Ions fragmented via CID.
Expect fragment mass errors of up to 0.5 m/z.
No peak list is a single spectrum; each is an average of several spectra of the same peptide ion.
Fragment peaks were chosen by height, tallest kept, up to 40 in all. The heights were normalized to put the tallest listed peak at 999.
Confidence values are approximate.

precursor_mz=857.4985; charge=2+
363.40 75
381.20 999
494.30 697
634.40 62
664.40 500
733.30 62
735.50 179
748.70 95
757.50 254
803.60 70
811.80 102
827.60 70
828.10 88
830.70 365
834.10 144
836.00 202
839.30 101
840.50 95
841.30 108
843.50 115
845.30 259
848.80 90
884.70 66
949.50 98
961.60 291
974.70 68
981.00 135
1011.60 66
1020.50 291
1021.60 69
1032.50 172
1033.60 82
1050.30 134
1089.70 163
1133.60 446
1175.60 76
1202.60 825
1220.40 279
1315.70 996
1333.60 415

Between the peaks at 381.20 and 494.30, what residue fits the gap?
The spacing comes out at 113.10. That corresponds to leucine or isoleucine (L/I), residue mass 113.08.

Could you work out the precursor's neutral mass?
Subtract 1.00728 from the m/z and multiply the result by 2: 1712.982 Da.

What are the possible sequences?
SIPIQLLDVAGLIPGAH
Probability correct: 0.99

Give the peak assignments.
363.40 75 none
381.20 999 y4
494.30 697 y5
634.40 62 b6-H2O
664.40 500 y7
733.30 62 none
735.50 179 y8
748.70 95 y15-H2O++ or b7-NH3
757.50 254 y15++
803.60 70 none
811.80 102 none
827.60 70 none
828.10 88 none
830.70 365 none
834.10 144 none
836.00 202 none
839.30 101 none
840.50 95 none
841.30 108 none
843.50 115 none
845.30 259 none
848.80 90 parent-H2O++
884.70 66 none
949.50 98 y10
961.60 291 b9-H2O
974.70 68 none
981.00 135 none
1011.60 66 none
1020.50 291 none
1021.60 69 none
1032.50 172 b10-H2O
1033.60 82 none
1050.30 134 none
1089.70 163 b11-H2O
1133.60 446 none
1175.60 76 y12
1202.60 825 b12-H2O
1220.40 279 none
1315.70 996 b13-H2O
1333.60 415 b13

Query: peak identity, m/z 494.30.
The peak at m/z 494.30 is y5: the last 5 residues (IPGAH), charge 1+.

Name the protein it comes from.
Uncharacterized GTP-binding protein C428.15 (SPBC428.15, O94362), residues 76 to 92.

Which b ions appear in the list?
b13.